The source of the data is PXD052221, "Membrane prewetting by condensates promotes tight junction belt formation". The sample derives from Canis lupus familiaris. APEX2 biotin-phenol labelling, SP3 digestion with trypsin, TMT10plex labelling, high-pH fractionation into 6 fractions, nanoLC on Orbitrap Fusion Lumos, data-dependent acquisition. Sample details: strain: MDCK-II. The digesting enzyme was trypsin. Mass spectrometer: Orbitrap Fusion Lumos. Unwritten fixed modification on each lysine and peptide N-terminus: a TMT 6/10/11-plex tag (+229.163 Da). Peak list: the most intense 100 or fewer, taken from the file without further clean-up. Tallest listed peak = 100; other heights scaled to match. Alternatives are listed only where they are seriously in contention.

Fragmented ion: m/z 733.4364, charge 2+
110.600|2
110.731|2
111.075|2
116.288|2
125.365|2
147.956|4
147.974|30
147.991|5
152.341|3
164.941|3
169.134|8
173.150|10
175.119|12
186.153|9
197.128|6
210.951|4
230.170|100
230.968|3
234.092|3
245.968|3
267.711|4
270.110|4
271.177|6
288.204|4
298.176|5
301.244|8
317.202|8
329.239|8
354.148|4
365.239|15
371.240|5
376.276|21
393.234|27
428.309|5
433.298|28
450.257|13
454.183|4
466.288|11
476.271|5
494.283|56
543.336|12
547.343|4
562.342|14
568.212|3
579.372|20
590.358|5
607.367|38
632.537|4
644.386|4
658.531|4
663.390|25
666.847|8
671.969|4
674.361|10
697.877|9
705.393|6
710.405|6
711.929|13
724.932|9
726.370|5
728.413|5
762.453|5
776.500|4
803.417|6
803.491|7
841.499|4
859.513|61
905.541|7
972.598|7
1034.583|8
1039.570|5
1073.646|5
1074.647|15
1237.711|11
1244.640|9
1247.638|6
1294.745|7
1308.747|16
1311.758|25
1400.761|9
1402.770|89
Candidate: YTLPVTEGK, 99%
Modified residues: only the fixed ones
Molecular formula: C62[13C]8H114N12[15N]2O19
Calculated mass: 1464.8594 Da
Precursor mass error: -0.8 ppm
Intensity explained: 48%
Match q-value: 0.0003
Protein match: Myoferlin (MYOF, A0A8C0N0J5)
Protein positions: 691-699
Organism: Canis lupus
Observed mass: 1464.858 Da
Order taken from the database: none
Fragment assignments: 376.276 -> y1 +K; 433.298 -> y2 +G; 562.342 -> y3 +E; 663.390 -> y4 +T; 762.453 -> y5 +V; 859.513 -> y6 +P; 972.598 -> y7 +L; 1073.646 -> y8 +T; 393.234 -> b1 +Y; 494.283 -> b2 +T; 607.367 -> b3 +L; 803.491 -> b5 +PV; 841.499 -> y6-H2O; 476.271 -> b2-H2O; 365.239 -> a1; 466.288 -> a2; 579.372 -> a3; 724.932 -> precursor-NH3 2+; 298.176 -> internal PVT; 230.170 -> tag ion